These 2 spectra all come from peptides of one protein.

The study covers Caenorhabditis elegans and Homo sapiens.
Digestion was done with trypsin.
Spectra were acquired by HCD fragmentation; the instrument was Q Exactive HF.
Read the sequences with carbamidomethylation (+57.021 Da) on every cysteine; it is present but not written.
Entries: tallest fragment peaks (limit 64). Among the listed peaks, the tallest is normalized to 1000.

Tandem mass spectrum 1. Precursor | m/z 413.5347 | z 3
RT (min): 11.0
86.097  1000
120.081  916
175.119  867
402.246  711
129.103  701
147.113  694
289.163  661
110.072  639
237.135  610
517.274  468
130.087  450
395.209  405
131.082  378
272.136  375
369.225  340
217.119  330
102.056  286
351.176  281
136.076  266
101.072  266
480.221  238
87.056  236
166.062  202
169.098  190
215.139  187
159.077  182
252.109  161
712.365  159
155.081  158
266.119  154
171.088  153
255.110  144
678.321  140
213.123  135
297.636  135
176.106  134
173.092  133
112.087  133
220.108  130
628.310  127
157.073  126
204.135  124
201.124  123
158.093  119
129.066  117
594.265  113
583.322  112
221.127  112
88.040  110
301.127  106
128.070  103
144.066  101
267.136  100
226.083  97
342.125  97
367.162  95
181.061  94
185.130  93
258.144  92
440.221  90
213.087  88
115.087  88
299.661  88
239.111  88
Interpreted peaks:
175.119 y1 +R
289.163 y2 +N
402.246 y3 +L
517.274 y4 +D
237.135 b2 +VH
351.176 b3 +N
480.221 b4 +E
594.265 b5 +N
297.636 b5++
158.093 y1-NH3
272.136 y2-NH3
628.310 y5-NH3
86.097 Imm-L/I
87.056 Imm-N
88.040 Imm-D
101.072 Imm-Q
102.056 Imm-E
110.072 Imm-H
112.087 Imm-R-NH3
Proposed sequence: VHNENQDLNR
Posterior probability: 99%

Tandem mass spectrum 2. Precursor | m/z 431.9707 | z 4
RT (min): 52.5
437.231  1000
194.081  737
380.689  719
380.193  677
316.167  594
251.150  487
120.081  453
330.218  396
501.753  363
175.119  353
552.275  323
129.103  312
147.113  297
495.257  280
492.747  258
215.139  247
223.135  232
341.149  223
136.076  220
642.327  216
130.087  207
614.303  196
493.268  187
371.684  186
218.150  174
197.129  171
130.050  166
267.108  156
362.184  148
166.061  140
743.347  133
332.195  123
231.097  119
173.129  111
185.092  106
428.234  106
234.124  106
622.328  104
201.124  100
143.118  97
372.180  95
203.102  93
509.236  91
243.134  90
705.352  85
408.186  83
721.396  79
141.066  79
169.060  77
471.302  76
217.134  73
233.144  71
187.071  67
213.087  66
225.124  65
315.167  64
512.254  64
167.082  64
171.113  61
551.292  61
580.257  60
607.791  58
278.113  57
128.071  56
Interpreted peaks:
175.119 y1 +R
223.135 y3++ +NR
316.167 y5++ +GE
380.689 y6++ +E
437.231 y7++ +L
501.753 y8++ +E
552.275 y9++ +T
251.150 b2 +IH
380.193 b3 +E
362.184 b6++ +LET
428.234 y3-NH3
614.303 y5-NH3
743.347 y6-NH3
371.684 y6-H2O++
492.747 y8-H2O++
607.791 y10-H2O++
705.352 b6-H2O
169.060 int. EG-H2O
187.071 int. EG
203.102 int. ET-CO
213.087 int. ET-H2O
215.139 int. EL-CO
225.124 int. EL-H2O
231.097 int. ET
243.134 int. EL
267.108 int. HE
509.236 int. HELE
Proposed sequence: IHELETELEGENRR
Posterior probability: 99%

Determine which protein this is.
MYOsin heavy chain structural genes (myo-5, Q21000, Caenorhabditis elegans).